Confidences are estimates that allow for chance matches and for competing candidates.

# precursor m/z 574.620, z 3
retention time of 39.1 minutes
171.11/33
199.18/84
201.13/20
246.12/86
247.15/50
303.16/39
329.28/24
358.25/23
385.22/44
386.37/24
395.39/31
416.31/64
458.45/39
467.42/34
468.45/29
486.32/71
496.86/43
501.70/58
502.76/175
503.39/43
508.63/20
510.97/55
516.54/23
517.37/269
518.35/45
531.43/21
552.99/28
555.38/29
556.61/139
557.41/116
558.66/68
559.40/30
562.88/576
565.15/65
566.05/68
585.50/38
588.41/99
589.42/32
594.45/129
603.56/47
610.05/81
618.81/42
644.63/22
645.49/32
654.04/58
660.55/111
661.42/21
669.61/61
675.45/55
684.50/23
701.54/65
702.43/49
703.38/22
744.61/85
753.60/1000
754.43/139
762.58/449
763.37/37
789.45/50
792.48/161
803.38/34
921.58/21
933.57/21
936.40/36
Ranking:
1. VVWTSESGSNSATLQR [99%]
PTMs: none
Calculated mass: 1720.8380 Da
Explained intensity: 48%
Bond coverage: 9 of 15
Observed mass: 1720.838 Da
Residues the ladder does not order: S5-E6, S7-N10, Q15-R16
Peak labels:
  303.16 y2 +QR
  416.31 y3 +L
  517.37 y4 +T
  588.41 y5 +A
  675.45 y6 +S
  510.97 y10(2+)
  618.81 y12(2+) +SE
  762.58 y14(2+) +WT
  199.18 b2 +VV
  385.22 b3 +W
  486.32 b4 +T
  610.05 y12-H2O(2+)
  660.55 y13-H2O(2+)
  753.60 y14-H2O(2+)
  555.38 b5-H2O
  594.45 b12-H2O(2+)
  518.35 y4 13C
  589.42 y5 13C

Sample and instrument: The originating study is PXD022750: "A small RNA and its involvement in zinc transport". The sample comes from Haloferax volcanii. Sample details: strain: H66; genotype: wild type; material: cells; extract: cytosolic fraction; medium: Hv-Ca medium with uracil; time: exponential phase (OD650 0.6-0.74). Proteolysis was carried out with trypsin. These are CID spectra acquired on LTQ Orbitrap Velos. Low-resolution MS/MS; allow 0.5 m/z on fragment masses.